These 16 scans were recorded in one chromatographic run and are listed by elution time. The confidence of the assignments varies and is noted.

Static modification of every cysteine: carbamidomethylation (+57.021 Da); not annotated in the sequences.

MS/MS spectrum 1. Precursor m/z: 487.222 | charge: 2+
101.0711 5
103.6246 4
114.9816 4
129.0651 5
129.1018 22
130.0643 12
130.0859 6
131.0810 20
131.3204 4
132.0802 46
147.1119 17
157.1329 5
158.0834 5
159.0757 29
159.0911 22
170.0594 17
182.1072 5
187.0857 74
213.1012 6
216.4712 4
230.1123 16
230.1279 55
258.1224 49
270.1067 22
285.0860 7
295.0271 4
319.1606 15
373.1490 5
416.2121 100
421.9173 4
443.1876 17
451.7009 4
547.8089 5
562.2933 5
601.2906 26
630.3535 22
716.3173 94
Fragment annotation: 416.2121 (y4), 716.3173 (y7), 230.1279 (a2), 258.1224 (b2), 601.2906 (y6), 129.1018 (y1-H2O), 159.0911 (imm W), 270.1067 (internal PGD), 443.1876 (y8-NH3 2+), 147.1119 (y1), 319.1606 (y3), 130.0859 (y1-NH3), 373.1490 (b3), 101.0711 (imm Q), 451.7009 (y8 2+)
Possible identities:
- AWN[Deamidated]GQPGDK (prob. 0.99)
Cleavages seen: 6 of 8 | Precursor neutral mass: 972.429 Da

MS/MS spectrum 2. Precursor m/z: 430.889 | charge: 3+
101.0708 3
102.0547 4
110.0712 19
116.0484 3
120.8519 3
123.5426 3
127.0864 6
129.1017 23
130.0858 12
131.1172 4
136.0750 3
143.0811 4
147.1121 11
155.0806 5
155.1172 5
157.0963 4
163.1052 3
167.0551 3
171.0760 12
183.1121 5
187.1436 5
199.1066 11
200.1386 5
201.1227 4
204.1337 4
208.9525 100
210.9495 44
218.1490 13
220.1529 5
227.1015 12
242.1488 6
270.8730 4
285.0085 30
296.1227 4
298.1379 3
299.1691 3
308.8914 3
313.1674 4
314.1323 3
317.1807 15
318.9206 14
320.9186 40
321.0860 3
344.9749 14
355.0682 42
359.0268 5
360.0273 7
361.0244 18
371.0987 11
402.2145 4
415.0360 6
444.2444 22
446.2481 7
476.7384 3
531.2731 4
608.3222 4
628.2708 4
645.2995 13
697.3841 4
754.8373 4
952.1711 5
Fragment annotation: 129.1017 (y1-H2O), 444.2444 (y4), 645.2995 (b6), 218.1490 (y2), 130.0858 (y1-NH3), 147.1121 (y1), 200.1386 (b2), 183.1121 (b2-NH3), 102.0547 (imm E), 531.2731 (y5), 402.2145 (b4), 628.2708 (b6-NH3), 313.1674 (b3-H2O), 201.1227 (y2-NH3)
Possible identities:
- KAMAENLSPEAK selected as M+2 (prob. 0.85)
Cleavages seen: 7 of 11 | Precursor neutral mass: 1289.645 Da (M+2 peak)

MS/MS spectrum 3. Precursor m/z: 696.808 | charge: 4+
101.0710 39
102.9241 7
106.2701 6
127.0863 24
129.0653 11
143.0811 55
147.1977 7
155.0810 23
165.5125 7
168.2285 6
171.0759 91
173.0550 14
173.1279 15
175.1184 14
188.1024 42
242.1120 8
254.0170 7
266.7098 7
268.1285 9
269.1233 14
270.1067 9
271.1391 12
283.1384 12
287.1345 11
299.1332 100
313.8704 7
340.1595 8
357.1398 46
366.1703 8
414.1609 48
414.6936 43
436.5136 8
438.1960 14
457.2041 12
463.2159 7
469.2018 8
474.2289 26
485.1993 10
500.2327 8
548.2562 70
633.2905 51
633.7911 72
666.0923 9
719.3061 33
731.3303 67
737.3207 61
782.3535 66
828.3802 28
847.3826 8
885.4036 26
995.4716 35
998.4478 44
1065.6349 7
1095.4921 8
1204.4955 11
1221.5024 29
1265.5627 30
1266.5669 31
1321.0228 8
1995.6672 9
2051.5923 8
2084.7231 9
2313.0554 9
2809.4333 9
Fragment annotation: 299.1332 (internal GQP[Oxidation]), 171.0759 (internal P[Oxidation]G), 633.7911 (y13 2+ M+1), 548.2562 (y11 2+), 731.3303 (y7), 782.3535 (y16 2+), 737.3207 (b8), 143.0811 (internal P[Oxidation]G-CO), 633.2905 (y13 2+), 414.1609 (internal DGQP[Oxidation]), 357.1398 (internal P[Oxidation]GAD), 998.4478 (y10), 414.6936 (y8 2+), 101.0710 (imm Q), 719.3061 (b8-H2O), 1266.5669 (y13 M+1), 1265.5627 (y13), 1221.5024 (b14), 828.3802 (y8), 474.2289 (y4), 885.4036 (y9), 127.0863 (a2), 155.0810 (b2), 438.1960 (internal P[Oxidation]GPP[Oxidation]G), 175.1184 (y1), 173.0550 (internal DG), 457.2041 (y4-NH3), 283.1384 (b3), 287.1345 (y2-NH3), 1204.4955 (b14-NH3), 129.0653 (internal GA), 485.1993 (internal P[Oxidation]GADGA), 270.1067 (internal GPD), 268.1285 (internal P[Oxidation]GP), 1095.4921 (y11), 242.1120 (internal QP[Oxidation]), 340.1595 (b4), 469.2018 (internal P[Oxidation]GQP[Oxidation]G), 366.1703 (y7 2+)
Possible identities:
- GPQGPDGQP[Oxidation]GADGAP[Oxidation]GQP[Oxidation]GPP[Oxidation]GPP[Oxidation]GSP[Oxidation]GER (prob. 0.35)
Precursor neutral mass: 2783.203 Da

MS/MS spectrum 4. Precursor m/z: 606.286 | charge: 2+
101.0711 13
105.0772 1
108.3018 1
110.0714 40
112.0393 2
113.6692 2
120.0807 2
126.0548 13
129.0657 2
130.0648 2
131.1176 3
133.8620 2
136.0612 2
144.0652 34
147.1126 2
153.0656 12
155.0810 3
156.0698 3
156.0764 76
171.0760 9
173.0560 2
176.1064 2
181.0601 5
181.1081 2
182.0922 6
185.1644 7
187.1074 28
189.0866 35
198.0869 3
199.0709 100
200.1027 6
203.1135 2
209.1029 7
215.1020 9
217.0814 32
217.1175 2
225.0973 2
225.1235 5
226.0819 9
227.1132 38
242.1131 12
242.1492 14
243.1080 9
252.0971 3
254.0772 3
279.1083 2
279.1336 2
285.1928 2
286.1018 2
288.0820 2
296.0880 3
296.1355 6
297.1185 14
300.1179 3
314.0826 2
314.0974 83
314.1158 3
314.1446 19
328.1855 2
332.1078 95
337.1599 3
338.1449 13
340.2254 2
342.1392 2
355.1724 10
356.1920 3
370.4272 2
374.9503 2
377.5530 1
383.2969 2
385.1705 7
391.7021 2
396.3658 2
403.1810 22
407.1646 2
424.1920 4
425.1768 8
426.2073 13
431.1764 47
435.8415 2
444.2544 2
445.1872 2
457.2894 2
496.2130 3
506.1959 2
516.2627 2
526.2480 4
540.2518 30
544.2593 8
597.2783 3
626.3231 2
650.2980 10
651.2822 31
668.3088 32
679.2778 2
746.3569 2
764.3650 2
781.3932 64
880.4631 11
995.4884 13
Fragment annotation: 199.0709 (b2-H2O), 332.1078 (b3), 314.0974 (b3-H2O), 156.0764 (y1), 781.3932 (y7), 431.1764 (b4), 110.0714 (imm H), 227.1132 (y2), 189.0866 (a2), 217.0814 (b2), 668.3088 (y6), 651.2822 (y6-NH3), 540.2518 (y5), 187.1074 (internal DV-CO), 403.1810 (a4), 314.1446 (internal QNA), 242.1492 (internal IQ), 426.2073 (y4), 338.1449 (y3-NH3), 995.4884 (y9), 101.0711 (imm Q), 880.4631 (y8), 355.1724 (y3), 215.1020 (internal DV), 243.1080 (internal QN), 544.2593 (b5), 209.1029 (y2-H2O), 200.1027 (internal AQ), 526.2480 (b5-H2O), 356.1920 (internal IQN), 337.1599 (y3-H2O), 597.2783 (precursor-H2O 2+), 516.2627 (a5), 328.1855 (internal DVI), 764.3650 (y7-NH3)
Possible identities:
- DTDVIQNAQAH (prob. 0.99)
Cleavages seen: 9 of 10 | Precursor neutral mass: 1210.557 Da

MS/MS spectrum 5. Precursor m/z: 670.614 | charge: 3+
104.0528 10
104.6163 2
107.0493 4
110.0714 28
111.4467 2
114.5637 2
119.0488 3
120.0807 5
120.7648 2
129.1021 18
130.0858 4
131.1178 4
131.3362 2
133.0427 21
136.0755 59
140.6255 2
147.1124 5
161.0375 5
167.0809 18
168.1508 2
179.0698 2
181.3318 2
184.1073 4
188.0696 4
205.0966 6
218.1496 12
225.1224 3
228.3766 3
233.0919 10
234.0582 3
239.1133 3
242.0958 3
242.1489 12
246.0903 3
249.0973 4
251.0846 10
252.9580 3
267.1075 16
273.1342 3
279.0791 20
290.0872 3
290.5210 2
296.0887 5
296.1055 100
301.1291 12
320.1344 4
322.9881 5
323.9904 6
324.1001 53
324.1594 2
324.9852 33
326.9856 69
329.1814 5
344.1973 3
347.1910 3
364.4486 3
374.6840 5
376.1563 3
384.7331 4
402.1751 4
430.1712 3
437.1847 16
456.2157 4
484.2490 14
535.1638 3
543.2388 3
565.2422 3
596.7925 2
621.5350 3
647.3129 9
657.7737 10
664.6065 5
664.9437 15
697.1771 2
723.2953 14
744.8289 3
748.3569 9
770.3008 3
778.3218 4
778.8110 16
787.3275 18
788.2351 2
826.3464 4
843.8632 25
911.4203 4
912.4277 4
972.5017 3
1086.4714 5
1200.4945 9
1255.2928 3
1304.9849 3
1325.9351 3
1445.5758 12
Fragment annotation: 296.1055 (a2), 136.0755 (imm Y), 324.1001 (b2), 110.0714 (imm H), 133.0427 (a1), 129.1021 (y1-H2O), 267.1075 (internal HE), 437.1847 (b3), 484.2490 (y4), 301.1291 (internal YH), 218.1496 (y2), 242.1489 (internal IQ), 104.0528 (imm M), 647.3129 (y5), 748.3569 (y6), 147.1124 (y1), 374.6840 (y6 2+), 329.1814 (y3-H2O), 130.0858 (y1-NH3), 249.0973 (internal HE-H2O), 912.4277 (y7 M+1), 456.2157 (y7 2+), 911.4203 (y7), 402.1751 (internal TYH), 347.1910 (y3), 565.2422 (b4), 239.1133 (internal HE-CO), 430.1712 (internal YHE), 273.1342 (internal YH-CO), 324.1594 (y5 2+)
Possible identities:
- CYIQMN[Deamidated]DGNYTYHEAK selected as M+2 (prob. 0.55)
- CYIQMNDGN[Deamidated]YTYHEAK selected as M+2 (prob. 0.35)
Precursor neutral mass: 2008.820 Da (M+2 peak)

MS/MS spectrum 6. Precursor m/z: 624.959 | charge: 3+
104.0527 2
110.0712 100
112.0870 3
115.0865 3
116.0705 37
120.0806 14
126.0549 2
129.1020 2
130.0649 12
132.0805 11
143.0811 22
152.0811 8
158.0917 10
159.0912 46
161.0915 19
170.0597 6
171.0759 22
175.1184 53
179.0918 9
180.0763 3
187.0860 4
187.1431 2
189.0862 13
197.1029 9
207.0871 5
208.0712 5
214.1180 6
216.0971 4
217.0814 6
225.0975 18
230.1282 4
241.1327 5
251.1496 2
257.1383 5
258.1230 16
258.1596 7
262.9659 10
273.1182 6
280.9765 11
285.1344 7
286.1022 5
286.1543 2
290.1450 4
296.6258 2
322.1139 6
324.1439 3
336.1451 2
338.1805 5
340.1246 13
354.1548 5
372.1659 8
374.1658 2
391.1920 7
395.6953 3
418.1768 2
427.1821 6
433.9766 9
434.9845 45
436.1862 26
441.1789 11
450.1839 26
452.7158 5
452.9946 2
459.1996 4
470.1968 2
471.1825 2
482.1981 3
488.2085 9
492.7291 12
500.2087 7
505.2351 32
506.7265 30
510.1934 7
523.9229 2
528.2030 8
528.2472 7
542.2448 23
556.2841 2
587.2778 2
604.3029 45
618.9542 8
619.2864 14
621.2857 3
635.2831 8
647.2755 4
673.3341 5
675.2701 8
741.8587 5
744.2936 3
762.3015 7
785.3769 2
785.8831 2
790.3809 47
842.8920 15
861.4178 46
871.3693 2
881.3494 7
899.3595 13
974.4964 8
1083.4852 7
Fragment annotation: 110.0712 (imm H), 175.1184 (y1), 790.3809 (y6), 861.4178 (y7), 159.0912 (imm W), 604.3029 (y5), 505.2351 (y4), 506.7265 (b9 2+), 450.1839 (b8 2+), 542.2448 (b10 2+), 171.0759 (b2-H2O), 161.0915 (a2), 225.0975 (internal SH), 258.1230 (internal AW), 842.8920 (y14 2+), 619.2864 (precursor-NH3 3+), 120.0806 (imm F), 189.0862 (b2), 340.1246 (internal DSH), 899.3595 (b8), 441.1789 (b8-H2O 2+), 158.0917 (y1-NH3), 488.2085 (y4-NH3), 197.1029 (internal SH-CO), 528.2030 (b5), 618.9542 (precursor-H2O 3+), 372.1659 (internal SHF), 974.4964 (y8), 635.2831 (b11 2+), 675.2701 (b6), 285.1344 (internal HF), 391.1920 (y3), 881.3494 (b8-H2O), 500.2087 (a5), 762.3015 (b7), 258.1596 (internal WV-CO), 510.1934 (b5-H2O), 1083.4852 (b10), 273.1182 (y2-NH3), 322.1139 (internal DSH-H2O), 214.1180 (internal VN), 217.0814 (internal TD), 673.3341 (y11 2+), 286.1022 (b3-H2O), 741.8587 (y12 2+), 257.1383 (internal HF-CO), 338.1805 (internal SHL), 207.0871 (internal SH-H2O), 354.1548 (internal SHF-H2O), 647.2755 (a6), 230.1282 (internal AW-CO), 290.1450 (y2), 216.0971 (internal NT), 459.1996 (internal SHFS), 112.0870 (imm R-NH3), 744.2936 (b7-H2O), 395.6953 (y6 2+), 286.1543 (internal WV), 785.8831 (y13 2+ M+1), 374.1658 (y3-NH3), 556.2841 (y9 2+), 251.1496 (internal HL), 871.3693 (a8), 785.3769 (y13 2+), 587.2778 (y5-NH3), 523.9229 (y13 3+)
Possible identities:
- STDSHFSHLAWVNTDR (prob. 0.99)
Cleavages seen: 14 of 15 | Precursor neutral mass: 1871.855 Da

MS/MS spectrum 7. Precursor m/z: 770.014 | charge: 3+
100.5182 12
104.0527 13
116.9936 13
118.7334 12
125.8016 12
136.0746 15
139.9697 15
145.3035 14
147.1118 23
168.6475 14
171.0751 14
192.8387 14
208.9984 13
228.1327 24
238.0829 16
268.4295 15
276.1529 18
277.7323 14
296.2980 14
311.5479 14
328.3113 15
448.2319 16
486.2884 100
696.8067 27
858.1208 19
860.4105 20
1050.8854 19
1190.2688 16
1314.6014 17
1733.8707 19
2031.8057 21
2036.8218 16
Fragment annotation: 486.2884 (y4), 696.8067 (y12 2+), 228.1327 (b2), 147.1118 (y1), 860.4105 (y7), 276.1529 (y2), 104.0527 (imm M)
Possible identities:
- VQCTNELATN[Deamidated]GQMDQMPIEK (prob. 0.75)
- VQCTN[Deamidated]ELATNGQMDQMPIEK (prob. 0.10)
Precursor neutral mass: 2307.020 Da

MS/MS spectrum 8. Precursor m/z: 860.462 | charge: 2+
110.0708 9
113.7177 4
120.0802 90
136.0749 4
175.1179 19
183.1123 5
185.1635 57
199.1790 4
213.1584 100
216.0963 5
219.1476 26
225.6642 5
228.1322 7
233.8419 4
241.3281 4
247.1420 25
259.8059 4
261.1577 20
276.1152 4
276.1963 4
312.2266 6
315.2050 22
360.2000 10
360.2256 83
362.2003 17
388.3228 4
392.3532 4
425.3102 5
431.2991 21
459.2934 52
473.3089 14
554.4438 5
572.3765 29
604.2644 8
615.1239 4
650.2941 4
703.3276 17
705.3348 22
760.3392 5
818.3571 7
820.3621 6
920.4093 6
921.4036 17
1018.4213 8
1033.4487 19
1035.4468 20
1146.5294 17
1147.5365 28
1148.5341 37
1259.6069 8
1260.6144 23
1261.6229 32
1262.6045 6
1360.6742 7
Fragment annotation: 213.1584 (b2), 120.0802 (imm F), 360.2256 (b3), 185.1635 (a2), 459.2934 (b4), 1148.5341 (y10 M+2), 1261.6229 (y11 M+2), 572.3765 (b5), 1147.5365 (y10 M+1), 219.1476 (internal FV-CO), 247.1420 (internal FV), 1260.6144 (y11 M+1), 431.2991 (a4), 261.1577 (internal LF), 175.1179 (y1), 1033.4487 (y9), 703.3276 (y6), 1146.5294 (y10), 473.3089 (internal LFVI), 360.2000 (y3), 1259.6069 (y11), 604.2644 (y5), 228.1322 (internal IN), 818.3571 (y7), 216.0963 (internal NT)
Possible identities:
- VLFVIINTDVEDNAR selected as M+2 (prob. 0.99)
Cleavages seen: 10 of 14 | Precursor neutral mass: 1718.909 Da (M+2 peak)

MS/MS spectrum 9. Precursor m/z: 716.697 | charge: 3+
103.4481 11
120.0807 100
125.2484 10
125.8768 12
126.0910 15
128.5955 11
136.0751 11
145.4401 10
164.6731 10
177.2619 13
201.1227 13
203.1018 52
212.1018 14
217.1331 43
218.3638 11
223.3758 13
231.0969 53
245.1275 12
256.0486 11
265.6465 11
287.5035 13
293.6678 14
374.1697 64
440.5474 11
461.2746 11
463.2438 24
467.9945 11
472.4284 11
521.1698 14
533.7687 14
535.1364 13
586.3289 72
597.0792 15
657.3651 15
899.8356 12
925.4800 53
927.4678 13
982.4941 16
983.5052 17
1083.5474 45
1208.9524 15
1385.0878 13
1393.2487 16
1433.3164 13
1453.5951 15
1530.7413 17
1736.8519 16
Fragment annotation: 120.0807 (imm F), 586.3289 (y5), 374.1697 (internal PFE), 925.4800 (y9), 231.0969 (b2), 203.1018 (a2), 1083.5474 (y11), 217.1331 (internal PF-CO), 463.2438 (y9 2+), 983.5052 (y10 M+1), 982.4941 (y10), 657.3651 (y6), 293.6678 (y5 2+), 533.7687 (y11-NH3 2+), 212.1018 (internal GPG), 201.1227 (internal VT), 245.1275 (internal PF), 461.2746 (internal IFVT)
Possible identities:
- TETPFEIFVTGPGNAPSNIR selected as M+1 (prob. 0.90)
Cleavages seen: 6 of 19 | Precursor neutral mass: 2147.069 Da (M+1 peak)

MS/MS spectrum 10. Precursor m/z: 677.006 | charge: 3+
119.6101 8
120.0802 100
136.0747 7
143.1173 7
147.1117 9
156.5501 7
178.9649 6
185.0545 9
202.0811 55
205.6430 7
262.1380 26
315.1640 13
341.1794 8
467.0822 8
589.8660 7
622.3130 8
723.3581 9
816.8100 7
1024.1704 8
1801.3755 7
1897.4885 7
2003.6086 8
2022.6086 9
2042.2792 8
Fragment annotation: 120.0802 (imm F), 202.0811 (b2), 262.1380 (y2), 315.1640 (b3), 723.3581 (y7), 147.1117 (y1), 185.0545 (b2-NH3), 622.3130 (y6)
Possible identities:
- SNLAAAFVN[Deamidated]GFVNTGFGVDK (prob. 0.75)
- SNLAAAFVNGFVN[Deamidated]TGFGVDK (prob. 0.15)
Precursor neutral mass: 2027.996 Da

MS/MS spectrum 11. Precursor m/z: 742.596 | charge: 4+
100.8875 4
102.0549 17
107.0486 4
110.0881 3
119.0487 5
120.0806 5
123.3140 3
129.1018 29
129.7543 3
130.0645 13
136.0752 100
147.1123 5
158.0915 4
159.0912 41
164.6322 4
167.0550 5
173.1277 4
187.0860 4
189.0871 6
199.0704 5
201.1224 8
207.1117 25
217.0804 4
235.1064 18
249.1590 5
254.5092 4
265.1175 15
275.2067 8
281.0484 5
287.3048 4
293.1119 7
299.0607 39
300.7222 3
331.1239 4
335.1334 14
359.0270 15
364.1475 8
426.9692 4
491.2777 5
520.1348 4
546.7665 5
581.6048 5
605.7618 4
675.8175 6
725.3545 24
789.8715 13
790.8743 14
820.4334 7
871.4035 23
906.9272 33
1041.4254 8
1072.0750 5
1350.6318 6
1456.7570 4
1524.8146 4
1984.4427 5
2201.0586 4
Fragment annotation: 136.0752 (imm Y), 159.0912 (imm W), 906.9272 (y16 2+), 129.1018 (y1-H2O), 207.1117 (internal AY-CO), 725.3545 (y13 2+), 871.4035 (y15 2+), 235.1064 (internal AY), 102.0549 (imm E), 265.1175 (internal YE-CO), 335.1334 (internal YNG), 789.8715 (y14 2+), 1041.4254 (b8), 201.1224 (internal SL), 275.2067 (y2), 364.1475 (internal AYE), 293.1119 (internal YE), 820.4334 (y7), 675.8175 (y12 2+), 189.0871 (internal SE-CO), 1350.6318 (y12), 199.0704 (internal SE-H2O), 249.1590 (a2), 491.2777 (y4), 147.1123 (y1), 217.0804 (internal SE), 331.1239 (internal SEN), 173.1277 (internal SL-CO)
Possible identities:
- IYNGYEDWIAYEVSENAESLESEKK selected as M+1 (prob. 0.90)
Cleavages seen: 10 of 24 | Precursor neutral mass: 2966.355 Da (M+1 peak)

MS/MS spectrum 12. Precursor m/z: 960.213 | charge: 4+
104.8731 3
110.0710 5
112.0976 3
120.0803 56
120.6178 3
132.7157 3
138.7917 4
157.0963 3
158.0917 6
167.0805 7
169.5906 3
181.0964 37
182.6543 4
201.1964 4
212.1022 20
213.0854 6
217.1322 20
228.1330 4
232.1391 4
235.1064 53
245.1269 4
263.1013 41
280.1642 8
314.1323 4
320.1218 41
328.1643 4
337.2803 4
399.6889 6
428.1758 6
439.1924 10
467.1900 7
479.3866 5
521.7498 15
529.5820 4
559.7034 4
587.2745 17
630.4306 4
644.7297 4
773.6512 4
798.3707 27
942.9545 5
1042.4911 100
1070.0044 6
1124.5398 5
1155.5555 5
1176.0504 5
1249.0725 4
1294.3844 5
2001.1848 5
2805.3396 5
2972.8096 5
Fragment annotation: 1042.4911 (y9), 120.0803 (imm F), 235.1064 (a2), 263.1013 (b2), 320.1218 (b3), 181.0964 (y3 2+), 798.3707 (y7), 217.1322 (internal FP-CO), 212.1022 (internal PN), 587.2745 (y5), 521.7498 (y9 2+), 439.1924 (a4), 467.1900 (b4), 428.1758 (internal PSEN), 213.0854 (internal PD), 399.6889 (y7 2+), 158.0917 (y1-NH3), 1124.5398 (y10-NH3), 110.0710 (imm H), 228.1330 (internal NI), 232.1391 (y2), 1249.0725 (b22 2+), 314.1323 (internal PSE), 245.1269 (internal FP)
Possible identities:
- DFGFPSENIIIVQEHAEPNPDFPTVPFPNPEEGR selected as M+2 (prob. 0.85)
Cleavages seen: 9 of 33 | Precursor neutral mass: 3836.823 Da (M+2 peak)

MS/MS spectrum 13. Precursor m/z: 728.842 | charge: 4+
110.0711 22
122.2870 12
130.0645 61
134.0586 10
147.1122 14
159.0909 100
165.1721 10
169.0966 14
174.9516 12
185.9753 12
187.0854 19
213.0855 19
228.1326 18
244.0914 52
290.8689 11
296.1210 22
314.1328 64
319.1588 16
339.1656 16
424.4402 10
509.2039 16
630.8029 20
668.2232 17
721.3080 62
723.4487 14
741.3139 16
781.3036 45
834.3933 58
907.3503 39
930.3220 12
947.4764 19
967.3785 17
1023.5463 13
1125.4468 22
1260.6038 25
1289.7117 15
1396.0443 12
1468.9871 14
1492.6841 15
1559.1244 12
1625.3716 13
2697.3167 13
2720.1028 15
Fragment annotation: 159.0909 (imm W), 314.1328 (internal PDT), 721.3080 (y6), 834.3933 (y7), 244.0914 (internal NE), 781.3036 (b7), 1260.6038 (y11), 1125.4468 (b10), 110.0711 (imm H), 296.1210 (internal PDT-H2O), 630.8029 (y11 2+), 947.4764 (y8), 213.0855 (internal PD), 228.1326 (internal LN), 967.3785 (b8), 668.2232 (b6), 319.1588 (y3), 741.3139 (b13 2+), 147.1122 (y1)
Possible identities:
- NADHDDLWSALNEAVPDTLLSWEGDK selected as M+1 (prob. 0.90)
Cleavages seen: 11 of 25 | Precursor neutral mass: 2911.339 Da (M+1 peak)

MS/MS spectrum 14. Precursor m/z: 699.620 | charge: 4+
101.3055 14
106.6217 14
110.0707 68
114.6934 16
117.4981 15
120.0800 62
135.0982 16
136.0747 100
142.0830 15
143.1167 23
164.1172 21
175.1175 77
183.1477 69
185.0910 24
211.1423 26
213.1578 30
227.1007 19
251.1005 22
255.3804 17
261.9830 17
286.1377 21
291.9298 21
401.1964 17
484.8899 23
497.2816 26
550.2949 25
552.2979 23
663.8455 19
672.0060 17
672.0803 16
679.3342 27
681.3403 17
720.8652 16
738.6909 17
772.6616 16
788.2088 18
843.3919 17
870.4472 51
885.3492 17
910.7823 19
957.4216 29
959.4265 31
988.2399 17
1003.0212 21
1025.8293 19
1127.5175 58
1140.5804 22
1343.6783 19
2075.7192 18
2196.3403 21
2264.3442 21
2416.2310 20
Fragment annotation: 136.0747 (imm Y), 175.1175 (y1), 183.1477 (internal PL-CO), 110.0707 (imm H), 120.0800 (imm F), 1127.5175 (y9), 870.4472 (b7), 213.1578 (b2), 957.4216 (y7), 679.3342 (y5), 497.2816 (b4), 211.1423 (internal PL), 550.2949 (y4), 185.0910 (internal SP), 286.1377 (internal GLD), 227.1007 (internal PE), 1343.6783 (b12), 720.8652 (b13 2+)
Possible identities:
- VIFHPEFLSSVSPLIGLDYEEFVR selected as M+2 (prob. 0.90)
Cleavages seen: 10 of 23 | Precursor neutral mass: 2794.451 Da (M+2 peak)

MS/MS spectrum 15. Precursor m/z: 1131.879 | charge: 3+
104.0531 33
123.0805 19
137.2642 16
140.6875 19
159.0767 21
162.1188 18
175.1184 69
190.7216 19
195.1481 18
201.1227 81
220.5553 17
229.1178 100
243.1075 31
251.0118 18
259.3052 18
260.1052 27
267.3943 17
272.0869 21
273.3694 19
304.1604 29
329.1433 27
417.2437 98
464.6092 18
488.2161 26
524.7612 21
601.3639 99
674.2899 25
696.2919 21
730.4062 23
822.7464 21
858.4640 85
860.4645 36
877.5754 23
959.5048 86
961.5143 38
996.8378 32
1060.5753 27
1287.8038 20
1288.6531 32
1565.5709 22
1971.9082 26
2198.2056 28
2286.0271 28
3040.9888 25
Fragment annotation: 229.1178 (b2), 601.3639 (y5), 417.2437 (y3), 959.5048 (y9), 858.4640 (y8), 201.1227 (a2), 175.1184 (y1), 104.0531 (imm M), 243.1075 (internal NQ), 304.1604 (y2), 329.1433 (internal NDV), 260.1052 (internal MQ), 488.2161 (b4), 674.2899 (b5), 730.4062 (y6), 159.0767 (internal TG)
Possible identities:
- DLMQWTAAMNQLVSSDELANDVTGAEALLER selected as M+2 (prob. 0.85)
Cleavages seen: 10 of 30 | Precursor neutral mass: 3392.615 Da (M+2 peak)

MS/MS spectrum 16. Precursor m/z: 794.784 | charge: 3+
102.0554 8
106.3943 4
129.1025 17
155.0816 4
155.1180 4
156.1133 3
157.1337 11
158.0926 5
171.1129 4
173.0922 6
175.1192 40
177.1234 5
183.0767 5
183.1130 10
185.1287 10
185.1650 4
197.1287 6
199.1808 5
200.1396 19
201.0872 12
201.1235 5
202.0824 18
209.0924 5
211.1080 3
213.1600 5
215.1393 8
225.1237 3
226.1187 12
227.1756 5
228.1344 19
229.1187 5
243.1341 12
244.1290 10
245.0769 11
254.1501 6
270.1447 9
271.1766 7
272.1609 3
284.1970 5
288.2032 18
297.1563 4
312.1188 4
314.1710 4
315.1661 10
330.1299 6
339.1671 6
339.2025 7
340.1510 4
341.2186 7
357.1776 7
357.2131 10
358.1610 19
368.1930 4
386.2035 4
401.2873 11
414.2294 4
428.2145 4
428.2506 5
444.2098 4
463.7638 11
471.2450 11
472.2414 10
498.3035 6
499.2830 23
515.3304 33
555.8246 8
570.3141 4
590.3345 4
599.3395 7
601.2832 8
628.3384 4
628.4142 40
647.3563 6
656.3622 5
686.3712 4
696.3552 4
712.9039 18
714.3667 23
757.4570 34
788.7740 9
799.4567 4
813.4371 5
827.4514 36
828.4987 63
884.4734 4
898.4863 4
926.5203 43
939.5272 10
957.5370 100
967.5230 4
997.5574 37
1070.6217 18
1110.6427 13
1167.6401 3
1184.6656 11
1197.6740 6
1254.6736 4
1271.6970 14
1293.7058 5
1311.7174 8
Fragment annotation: 957.5370 (y8), 828.4987 (y7), 926.5203 (b8), 175.1192 (y1), 628.4142 (y5), 997.5574 (b9), 827.4514 (b7), 757.4570 (y6), 515.3304 (y4), 714.3667 (b6), 499.2830 (b9 2+), 228.1344 (internal NI), 358.1610 (internal IDE), 200.1396 (internal NI-CO), 1070.6217 (y9), 288.2032 (y2), 202.0824 (internal SN), 712.9039 (b13 2+), 1271.6970 (y11), 1110.6427 (b10), 243.1341 (internal EL), 226.1187 (b2-H2O), 201.0872 (internal EA), 471.2450 (internal IDEL), 157.1337 (internal AL-CO), 401.2873 (y3), 1184.6656 (y10), 245.0769 (internal DE), 463.7638 (b8 2+), 939.5272 (y8-H2O), 244.1290 (b2), 357.2131 (b3), 185.1287 (internal AL), 315.1661 (internal LSN), 183.1130 (internal LS-H2O), 472.2414 (b4), 788.7740 (precursor-NH3 3+), 1311.7174 (b12), 555.8246 (b10 2+), 601.2832 (b5), 102.0554 (imm E), 215.1393 (internal EL-CO), 341.2186 (internal INL), 339.2025 (b3-H2O), 599.3395 (b11 2+), 271.1766 (y2-NH3), 357.1776 (internal NIE), 647.3563 (b12-H2O 2+), 254.1501 (internal ALS-H2O), 498.3035 (y4-NH3), 339.1671 (internal NIE-H2O), 173.0922 (internal EA-CO), 330.1299 (internal EAE), 1197.6740 (b11), 183.0767 (internal EA-H2O), 199.1808 (internal LL-CO), 656.3622 (b12 2+), 1293.7058 (b12-H2O), 158.0926 (y1-NH3), 428.2506 (internal LSNI), 229.1187 (internal ID), 284.1970 (internal LVA), 201.1235 (internal LS), 213.1600 (internal LV), 227.1756 (internal LL), 696.3552 (b6-H2O), 314.1710 (internal IEA), 414.2294 (b7 2+), 1254.6736 (y11-NH3), 171.1129 (internal VA), 386.2035 (internal ALSN), 297.1563 (internal LSN-H2O), 799.4567 (a7), 428.2145 (internal NIEA), 590.3345 (b11-H2O 2+), 312.1188 (internal EAE-H2O), 185.1650 (internal LV-CO), 444.2098 (internal SNIE), 340.1510 (internal IDE-H2O), 686.3712 (a6), 1167.6401 (y10-NH3), 272.1609 (internal ALS), 225.1237 (internal EL-H2O)
Possible identities:
- DKIDELLVALSNIEAEINLLR selected as M+1 (prob. 0.99)
Cleavages seen: 19 of 20 | Precursor neutral mass: 2381.330 Da (M+1 peak)

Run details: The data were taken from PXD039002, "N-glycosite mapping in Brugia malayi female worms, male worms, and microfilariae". The sample was prepared from Brugia malayi. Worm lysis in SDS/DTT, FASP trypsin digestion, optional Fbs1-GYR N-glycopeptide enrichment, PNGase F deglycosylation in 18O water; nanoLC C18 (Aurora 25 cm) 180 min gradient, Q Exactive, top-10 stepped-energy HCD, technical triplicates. Sample conditions: material: whole worms; time: adult female; treatment: PNGase F deglycosylation in 18O water; extract: total tryptic peptides (no enrichment). Digestion of the proteins employed trypsin. Setup: Q Exactive, HCD.